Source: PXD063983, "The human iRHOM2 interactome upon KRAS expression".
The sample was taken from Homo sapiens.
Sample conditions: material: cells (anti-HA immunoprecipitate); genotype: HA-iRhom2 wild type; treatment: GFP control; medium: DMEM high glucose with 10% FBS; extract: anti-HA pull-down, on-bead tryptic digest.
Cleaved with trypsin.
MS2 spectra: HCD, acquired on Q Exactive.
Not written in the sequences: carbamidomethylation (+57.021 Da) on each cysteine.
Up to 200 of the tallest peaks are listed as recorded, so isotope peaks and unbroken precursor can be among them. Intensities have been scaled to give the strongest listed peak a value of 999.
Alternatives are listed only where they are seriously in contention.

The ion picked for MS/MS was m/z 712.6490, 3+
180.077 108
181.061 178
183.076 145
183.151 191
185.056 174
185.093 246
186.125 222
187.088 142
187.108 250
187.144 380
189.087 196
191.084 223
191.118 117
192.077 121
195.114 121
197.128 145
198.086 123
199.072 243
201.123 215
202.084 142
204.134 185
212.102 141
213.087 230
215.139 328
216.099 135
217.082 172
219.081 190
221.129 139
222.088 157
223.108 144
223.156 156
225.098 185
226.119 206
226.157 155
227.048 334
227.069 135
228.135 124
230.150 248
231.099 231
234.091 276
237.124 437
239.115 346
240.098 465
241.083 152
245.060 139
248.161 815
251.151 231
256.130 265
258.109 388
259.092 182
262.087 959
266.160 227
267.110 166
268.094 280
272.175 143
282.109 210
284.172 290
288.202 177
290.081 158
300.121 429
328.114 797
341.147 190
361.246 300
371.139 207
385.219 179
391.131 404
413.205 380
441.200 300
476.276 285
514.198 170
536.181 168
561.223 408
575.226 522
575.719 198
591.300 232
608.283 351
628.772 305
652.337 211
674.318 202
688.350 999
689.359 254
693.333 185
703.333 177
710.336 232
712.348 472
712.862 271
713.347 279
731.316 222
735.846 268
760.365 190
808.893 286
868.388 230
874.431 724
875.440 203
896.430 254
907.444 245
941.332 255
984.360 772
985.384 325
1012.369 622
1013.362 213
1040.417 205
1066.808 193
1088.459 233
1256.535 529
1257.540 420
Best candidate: no confident match
Observed mass: 2134.925 Da